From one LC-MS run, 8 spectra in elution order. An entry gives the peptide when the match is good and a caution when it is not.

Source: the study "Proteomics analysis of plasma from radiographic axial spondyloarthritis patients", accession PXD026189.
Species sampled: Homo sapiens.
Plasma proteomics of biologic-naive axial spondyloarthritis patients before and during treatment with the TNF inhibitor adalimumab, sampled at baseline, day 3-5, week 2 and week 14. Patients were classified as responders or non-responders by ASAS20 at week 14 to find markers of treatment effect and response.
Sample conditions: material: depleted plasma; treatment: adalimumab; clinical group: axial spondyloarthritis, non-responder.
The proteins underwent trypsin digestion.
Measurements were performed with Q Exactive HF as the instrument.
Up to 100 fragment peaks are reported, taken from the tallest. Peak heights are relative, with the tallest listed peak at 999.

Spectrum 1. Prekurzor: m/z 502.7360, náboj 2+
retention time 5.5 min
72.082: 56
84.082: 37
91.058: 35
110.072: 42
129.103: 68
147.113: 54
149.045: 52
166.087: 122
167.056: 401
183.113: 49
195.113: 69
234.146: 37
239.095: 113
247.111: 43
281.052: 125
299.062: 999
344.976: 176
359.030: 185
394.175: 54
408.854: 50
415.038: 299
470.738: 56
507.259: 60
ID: VM[Oxidation]NHIC[Carbamidomethyl]SK (90%)
Modifications: oxidation on M2 and carbamidomethylation on C6
Mass error: -0.5 ppm
Ion assignments: {"y1-H2O+": 129.103, "y4+": 507.259, "precursor-CH4SO++": 470.738, "imm(V)": 72.082, "y3+": 394.175, "y1+": 147.113, "b2-CH4SO+": 183.113, "b2+": 247.111, "imm(H)": 110.072, "y2+": 234.146, "imm(K-NH3)": 84.082}

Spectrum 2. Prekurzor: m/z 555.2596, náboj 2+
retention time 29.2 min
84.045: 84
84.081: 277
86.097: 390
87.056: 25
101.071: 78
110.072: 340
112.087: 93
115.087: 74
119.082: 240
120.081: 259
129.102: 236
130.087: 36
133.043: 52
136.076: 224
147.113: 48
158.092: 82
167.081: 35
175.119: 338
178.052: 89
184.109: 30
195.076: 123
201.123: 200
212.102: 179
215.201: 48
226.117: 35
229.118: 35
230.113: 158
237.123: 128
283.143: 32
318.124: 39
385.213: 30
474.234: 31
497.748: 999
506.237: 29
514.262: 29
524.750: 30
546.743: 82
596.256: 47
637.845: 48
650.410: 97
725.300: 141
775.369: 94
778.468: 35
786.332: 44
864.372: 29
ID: DLRENFC[Carbamidomethyl]R (99%)
Modifications: carbamidomethylation on C7
Mass error: -3.4 ppm
Ion assignments: {"y7++": 497.748, "imm(L/I)": 86.097, "y1+": 175.119, "imm(F)": 120.081, "a2+": 201.123, "y5+": 725.300, "b6+": 775.369, "imm(R-NH3)": 112.087, "imm(E-H2O)": 84.045, "y1-NH3+": 158.092, "precursor-NH3++": 546.743, "imm(C(cam))": 133.043, "y4+": 596.256, "y2-NH3+": 318.124, "b2+": 229.118, "b3+": 385.213, "b4+": 514.262, "y6-NH3+": 864.372, "imm(N)": 87.056}

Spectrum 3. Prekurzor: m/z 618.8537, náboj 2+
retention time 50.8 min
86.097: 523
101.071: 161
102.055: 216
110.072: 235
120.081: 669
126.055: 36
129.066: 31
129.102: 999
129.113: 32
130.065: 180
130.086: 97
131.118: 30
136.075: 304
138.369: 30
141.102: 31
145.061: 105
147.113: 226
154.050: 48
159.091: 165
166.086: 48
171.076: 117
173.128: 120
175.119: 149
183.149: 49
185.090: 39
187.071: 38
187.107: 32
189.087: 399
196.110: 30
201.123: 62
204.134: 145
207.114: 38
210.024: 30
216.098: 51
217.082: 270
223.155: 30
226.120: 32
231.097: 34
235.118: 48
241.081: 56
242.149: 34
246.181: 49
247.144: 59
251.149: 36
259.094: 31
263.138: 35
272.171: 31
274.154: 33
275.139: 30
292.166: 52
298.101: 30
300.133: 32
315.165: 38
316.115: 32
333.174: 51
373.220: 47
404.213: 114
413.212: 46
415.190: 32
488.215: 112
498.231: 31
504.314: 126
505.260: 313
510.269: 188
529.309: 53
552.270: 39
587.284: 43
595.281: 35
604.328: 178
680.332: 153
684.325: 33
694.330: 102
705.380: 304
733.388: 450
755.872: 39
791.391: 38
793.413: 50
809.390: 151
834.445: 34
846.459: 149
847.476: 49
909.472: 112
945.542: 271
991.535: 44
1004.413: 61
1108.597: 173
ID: KYVLPNFEVK (99%)
Modifications: none
Mass error: +1.2 ppm
Ion assignments: {"y1-H2O+": 129.102, "imm(F)": 120.081, "imm(L/I)": 86.097, "y6+": 733.388, "y4-NH3+": 505.260, "imm(Y)": 136.075, "y8+": 945.542, "y1+": 147.113, "imm(E)": 102.055, "y9+": 1108.597, "y7+": 846.459, "b4+": 504.314, "int(PNFE)": 488.215, "y1-NH3+": 130.086, "b2+": 292.166, "y2+": 246.181, "b3-H2O+": 373.220, "b8+": 991.535, "int(PNFEV)": 587.284, "b2-H2O+": 274.154, "b2-NH3+": 275.139}

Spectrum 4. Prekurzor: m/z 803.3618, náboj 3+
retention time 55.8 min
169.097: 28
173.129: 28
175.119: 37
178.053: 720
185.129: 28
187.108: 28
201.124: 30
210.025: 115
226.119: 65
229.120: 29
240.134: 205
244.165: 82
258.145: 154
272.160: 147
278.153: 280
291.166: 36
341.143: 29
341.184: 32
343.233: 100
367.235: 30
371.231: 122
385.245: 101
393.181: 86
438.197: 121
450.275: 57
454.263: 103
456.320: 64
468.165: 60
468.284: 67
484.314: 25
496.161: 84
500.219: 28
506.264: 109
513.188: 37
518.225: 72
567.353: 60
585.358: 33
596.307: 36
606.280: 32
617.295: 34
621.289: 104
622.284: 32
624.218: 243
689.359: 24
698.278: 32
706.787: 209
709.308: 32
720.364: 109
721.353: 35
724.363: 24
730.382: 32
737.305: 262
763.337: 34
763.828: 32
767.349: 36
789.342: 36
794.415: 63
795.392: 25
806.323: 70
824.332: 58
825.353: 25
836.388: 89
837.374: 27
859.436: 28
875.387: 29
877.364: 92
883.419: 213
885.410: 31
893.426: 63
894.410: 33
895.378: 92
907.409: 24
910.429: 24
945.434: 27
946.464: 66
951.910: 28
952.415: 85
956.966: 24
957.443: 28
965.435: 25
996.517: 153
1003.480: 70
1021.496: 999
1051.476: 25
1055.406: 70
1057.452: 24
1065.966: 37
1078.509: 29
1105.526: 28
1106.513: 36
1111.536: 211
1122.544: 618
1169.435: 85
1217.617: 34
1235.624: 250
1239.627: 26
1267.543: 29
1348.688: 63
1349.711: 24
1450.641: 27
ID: [Gln->pyro-Glu]-QC[Carbamidomethyl]SHQISAC[Carbamidomethyl]NKDIYVDLDMK (99%)
Modifications: cyclisation to pyroglutamate on the N-terminus, carbamidomethylation on C2 and carbamidomethylation on C9
Mass error: +1.2 ppm
Ion assignments: {"y2+": 278.153, "b6+": 737.305, "b5+": 624.218, "y7+": 883.419, "y9+": 1111.536, "b12++": 706.787, "y8+": 996.517, "int(ISA)": 272.160, "y6+": 720.364, "y4+": 506.264, "y5+": 621.289, "b8-H2O+": 877.364, "b8+": 895.378, "y14++": 836.388, "y3+": 393.181, "b10+": 1169.435, "b4+": 496.161, "b7-H2O+": 806.323, "b9+": 1055.406, "a4+": 468.165, "b7+": 824.332, "b18++": 1065.966, "int(C[Carbamidomethyl]SHQ)": 513.188, "b13++": 763.337, "b15++": 894.410, "b12-NH3++": 698.278, "a6+": 709.308, "b16++": 951.910, "y10+": 1239.627, "b18-NH3++": 1057.452, "y16++": 956.966}
Probably mixed in: M[Oxidation]LADAPPQDPSC[Carbamidomethyl]C[Carbamidomethyl]SGALYYGSK (3+, m/z 802.01): y3+ 291.166, b5+ 518.225, y5+ 617.295, y6+ 730.382

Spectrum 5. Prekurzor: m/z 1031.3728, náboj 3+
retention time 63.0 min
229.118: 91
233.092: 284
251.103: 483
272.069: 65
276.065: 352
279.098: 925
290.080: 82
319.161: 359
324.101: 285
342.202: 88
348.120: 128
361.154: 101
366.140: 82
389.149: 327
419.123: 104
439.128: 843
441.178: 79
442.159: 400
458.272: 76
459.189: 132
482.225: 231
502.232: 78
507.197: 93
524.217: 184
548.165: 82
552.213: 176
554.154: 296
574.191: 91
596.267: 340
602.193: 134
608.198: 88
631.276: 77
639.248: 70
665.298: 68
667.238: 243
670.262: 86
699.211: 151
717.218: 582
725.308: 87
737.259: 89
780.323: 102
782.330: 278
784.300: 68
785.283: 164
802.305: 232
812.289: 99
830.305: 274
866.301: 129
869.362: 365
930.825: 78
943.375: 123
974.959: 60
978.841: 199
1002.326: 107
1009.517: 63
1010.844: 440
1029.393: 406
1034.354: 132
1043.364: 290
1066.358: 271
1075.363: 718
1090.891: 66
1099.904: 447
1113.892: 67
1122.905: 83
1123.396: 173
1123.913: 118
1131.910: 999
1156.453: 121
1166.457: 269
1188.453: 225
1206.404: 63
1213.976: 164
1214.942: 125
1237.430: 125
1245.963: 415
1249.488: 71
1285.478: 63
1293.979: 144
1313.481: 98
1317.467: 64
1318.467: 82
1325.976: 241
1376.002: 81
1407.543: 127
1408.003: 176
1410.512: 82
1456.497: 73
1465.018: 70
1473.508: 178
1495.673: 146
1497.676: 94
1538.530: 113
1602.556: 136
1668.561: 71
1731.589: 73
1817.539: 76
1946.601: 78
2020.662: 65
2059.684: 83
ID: YDYC[Carbamidomethyl]DILEC[Carbamidomethyl]EEEC[Carbamidomethyl]M[Oxidation]HC[Carbamidomethyl]SGENYDGK (99%)
Modifications: carbamidomethylation on C4, carbamidomethylation on C9, carbamidomethylation on C13, oxidation on M14 and carbamidomethylation on C16
Mass error: +1.4 ppm
Ion assignments: {"y18++": 1131.910, "b2+": 279.098, "int(DYC[Carbamidomethyl])": 439.128, "y17++": 1075.363, "b5+": 717.218, "a2+": 251.103, "y18-CH4SO++": 1099.904, "y16++": 1010.844, "y20++": 1245.963, "y9+": 1029.393, "b3+": 442.159, "y8+": 869.362, "y3+": 319.161, "int(C[Carbamidomethyl]D)": 276.065, "y5+": 596.267, "int(C[Carbamidomethyl]DI)": 389.149, "int(DYC[Carbamidomethyl]D)": 554.154, "y17-CH4SO++": 1043.364, "int(YC[Carbamidomethyl])": 324.101, "y7+": 782.330, "b6+": 830.305, "y17-H2O++": 1066.358, "y10+": 1166.457, "y21++": 1325.976, "a6+": 802.305, "y4+": 482.225, "y19++": 1188.453, "y16-CH4SO++": 978.841, "y12+": 1473.508, "int(YC[Carbamidomethyl]DI)": 552.213, "y18-NH3++": 1123.396, "b5-H2O+": 699.211, "y21-CH4SO++": 1293.979, "y13+": 1602.556, "b4+": 602.193, "y14++": 866.301, "y20-NH3++": 1237.430, "b7+": 943.375, "y19-CH4SO++": 1156.453, "y16-NH3++": 1002.326, "int(EC[Carbamidomethyl]E)": 419.123, "b6-H2O+": 812.289, "y11+": 1313.481, "int(DI)": 229.118, "y12++": 737.259, "int(DIL)": 342.202, "y6+": 725.308, "y18-H2O++": 1122.905, "int(EC[Carbamidomethyl]EE)": 548.165, "int(EC[Carbamidomethyl])": 290.080, "y15++": 930.825, "int(C[Carbamidomethyl]DIL)": 502.232, "y12-NH3+": 1456.497, "y14+": 1731.589, "y11-CH4SO+": 1249.488, "y23++": 1465.018, "int(EC[Carbamidomethyl]-H2O)": 272.069, "y16+": 2020.662, "y21-NH3++": 1317.467}

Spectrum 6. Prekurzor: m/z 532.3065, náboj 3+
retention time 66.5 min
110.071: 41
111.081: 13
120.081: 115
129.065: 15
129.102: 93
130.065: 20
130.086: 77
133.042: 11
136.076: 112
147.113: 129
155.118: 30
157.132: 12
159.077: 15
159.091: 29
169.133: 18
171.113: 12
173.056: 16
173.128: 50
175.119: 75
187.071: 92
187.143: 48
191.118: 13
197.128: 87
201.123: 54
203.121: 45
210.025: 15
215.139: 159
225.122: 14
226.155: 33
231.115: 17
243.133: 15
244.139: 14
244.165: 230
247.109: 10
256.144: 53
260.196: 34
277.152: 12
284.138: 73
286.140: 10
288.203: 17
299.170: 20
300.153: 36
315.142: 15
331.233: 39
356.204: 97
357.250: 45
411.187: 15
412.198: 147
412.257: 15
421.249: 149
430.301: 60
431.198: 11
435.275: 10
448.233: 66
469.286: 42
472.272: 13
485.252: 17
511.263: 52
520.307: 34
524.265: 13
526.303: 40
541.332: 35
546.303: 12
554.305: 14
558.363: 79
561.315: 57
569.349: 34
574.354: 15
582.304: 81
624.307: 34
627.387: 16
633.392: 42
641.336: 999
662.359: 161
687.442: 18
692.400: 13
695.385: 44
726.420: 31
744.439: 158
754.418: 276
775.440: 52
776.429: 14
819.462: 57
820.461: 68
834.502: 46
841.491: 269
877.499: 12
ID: RAQLGDLPWQVAIK (99%)
Modifications: none
Mass error: -0.9 ppm
Ion assignments: {"b6+": 641.336, "b7+": 754.418, "y7+": 841.491, "y6+": 744.439, "y7++": 421.249, "int(PWQ)": 412.198, "y1+": 147.113, "b3+": 356.204, "y1-H2O+": 129.102, "int(PWQVA)": 582.304, "y5+": 558.363, "y1-NH3+": 130.086, "int(PW)": 284.138, "y4+": 430.301, "int(PW-CO)": 256.144, "int(PWQV)": 511.263, "int(PWQVAI)": 695.385, "b4+": 469.286, "b5+": 526.303, "y3+": 331.233, "y5-NH3+": 541.332, "y2+": 260.196, "b6-NH3+": 624.307, "a7+": 726.420, "imm(W)": 159.091, "int(QLG)": 299.170, "int(WQVA)": 485.252, "int(GD)": 173.056, "int(QVAI)": 412.257, "int(WQ)": 315.142, "int(LG)": 171.113, "int(LGD)": 286.140}

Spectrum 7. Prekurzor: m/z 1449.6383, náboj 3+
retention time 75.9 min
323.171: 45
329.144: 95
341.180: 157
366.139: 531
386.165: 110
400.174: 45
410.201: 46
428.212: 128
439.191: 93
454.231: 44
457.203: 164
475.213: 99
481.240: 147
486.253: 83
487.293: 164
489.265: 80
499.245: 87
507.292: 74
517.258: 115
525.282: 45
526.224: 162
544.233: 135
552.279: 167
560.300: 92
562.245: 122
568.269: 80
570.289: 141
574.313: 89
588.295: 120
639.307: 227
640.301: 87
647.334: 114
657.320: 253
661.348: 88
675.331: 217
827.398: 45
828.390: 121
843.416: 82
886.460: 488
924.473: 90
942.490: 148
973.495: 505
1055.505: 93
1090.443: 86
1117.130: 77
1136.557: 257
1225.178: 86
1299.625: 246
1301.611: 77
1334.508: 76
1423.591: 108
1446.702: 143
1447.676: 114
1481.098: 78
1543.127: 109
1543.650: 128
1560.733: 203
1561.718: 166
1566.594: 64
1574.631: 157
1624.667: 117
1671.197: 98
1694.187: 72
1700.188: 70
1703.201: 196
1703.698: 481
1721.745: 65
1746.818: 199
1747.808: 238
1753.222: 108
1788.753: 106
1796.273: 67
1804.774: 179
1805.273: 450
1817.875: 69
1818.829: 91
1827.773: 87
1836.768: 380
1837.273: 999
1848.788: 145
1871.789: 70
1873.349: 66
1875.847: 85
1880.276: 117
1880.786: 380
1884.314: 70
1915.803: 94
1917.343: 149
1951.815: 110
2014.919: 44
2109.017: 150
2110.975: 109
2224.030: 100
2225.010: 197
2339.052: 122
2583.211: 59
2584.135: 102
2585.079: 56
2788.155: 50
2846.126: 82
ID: GISTSAASPAVGTVGM[Oxidation]DMDEDDDFSKWNFYYSPQSSPDKK (50%); else GISTSAASPAVGTVGMDM[Oxidation]DEDDDFSKWNFYYSPQSSPDKK (40%)
Same sequence; the site is what is uncertain.
Ion assignments (first sequence): {"y32++ M+1": 1837.273, "y9+": 973.495, "y8+": 886.460, "y29++ M+1": 1703.698, "y32++": 1836.768, "y33++ M+1": 1880.786, "y10+": 1136.557, "b8-H2O+": 657.320, "y11+": 1299.625, "y14+ M+1": 1747.808, "b8+": 675.331, "y13+": 1560.733, "y14+": 1746.818, "y29++": 1703.201, "y4+": 487.293, "b4-H2O+": 341.180, "y26++": 1574.631, "y17+": 2109.017, "b11+": 942.490, "y12+": 1446.702, "b7-H2O+": 570.289, "b5-H2O+": 428.212, "y19+": 2339.052, "b7+": 588.295, "y33++": 1880.276, "b6+": 517.258, "a8+": 647.334, "y18+": 2224.030, "y34++": 1915.803, "a7+": 560.300, "b11-H2O+": 924.473, "y5+": 574.313, "y6+": 661.348, "y32-H2O++": 1827.773, "b6-H2O+": 499.245, "b20-H2O+": 1875.847, "b10+": 843.416, "a6+": 489.265, "y29-H2O++": 1694.187, "y33-NH3++": 1871.789}

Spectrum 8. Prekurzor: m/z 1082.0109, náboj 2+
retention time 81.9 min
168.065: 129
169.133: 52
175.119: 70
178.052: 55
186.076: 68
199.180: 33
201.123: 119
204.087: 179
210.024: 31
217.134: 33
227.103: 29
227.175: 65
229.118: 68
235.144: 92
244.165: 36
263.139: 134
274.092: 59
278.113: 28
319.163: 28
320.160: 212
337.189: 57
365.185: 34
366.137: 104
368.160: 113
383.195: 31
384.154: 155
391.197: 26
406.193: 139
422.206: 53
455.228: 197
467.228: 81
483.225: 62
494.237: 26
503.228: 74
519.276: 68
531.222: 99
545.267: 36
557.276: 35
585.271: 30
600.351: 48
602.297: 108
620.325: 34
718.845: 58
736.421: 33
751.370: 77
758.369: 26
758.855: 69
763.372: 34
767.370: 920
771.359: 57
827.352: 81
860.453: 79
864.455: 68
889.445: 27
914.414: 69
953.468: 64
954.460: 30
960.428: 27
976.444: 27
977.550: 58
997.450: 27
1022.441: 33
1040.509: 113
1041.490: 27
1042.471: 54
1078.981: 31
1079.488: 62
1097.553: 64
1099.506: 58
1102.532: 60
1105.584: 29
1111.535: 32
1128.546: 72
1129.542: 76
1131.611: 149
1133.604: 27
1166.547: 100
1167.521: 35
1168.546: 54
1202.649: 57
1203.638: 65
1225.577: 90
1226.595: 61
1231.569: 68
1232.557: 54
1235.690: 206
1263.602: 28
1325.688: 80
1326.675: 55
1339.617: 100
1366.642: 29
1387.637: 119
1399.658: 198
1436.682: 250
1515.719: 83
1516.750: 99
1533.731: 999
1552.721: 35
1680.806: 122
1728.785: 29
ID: VYGYFPPNGQSWFTISGDK (99%)
Modifications: none
Mass error: -1.7 ppm
Ion assignments: {"y14+": 1533.731, "y14++": 767.370, "y13+": 1436.682, "b3+": 320.160, "a4+": 455.228, "int(YGY)": 384.154, "y4+": 406.193, "b2+": 263.139, "y15+": 1680.806, "int(IS)": 201.123, "int(GYF)": 368.160, "y9+": 1040.509, "y12+": 1339.617, "int(YGYF)": 531.222, "a2+": 235.144, "y11+": 1225.577, "y14-H2O+": 1515.719, "y14-NH3++": 758.855, "y5+": 519.276, "y8+": 953.468, "b4+": 483.225, "y13++": 718.845, "y6+": 620.325, "y3+": 319.163, "y14-H2O++": 758.369, "int(PPNGQ)": 494.237}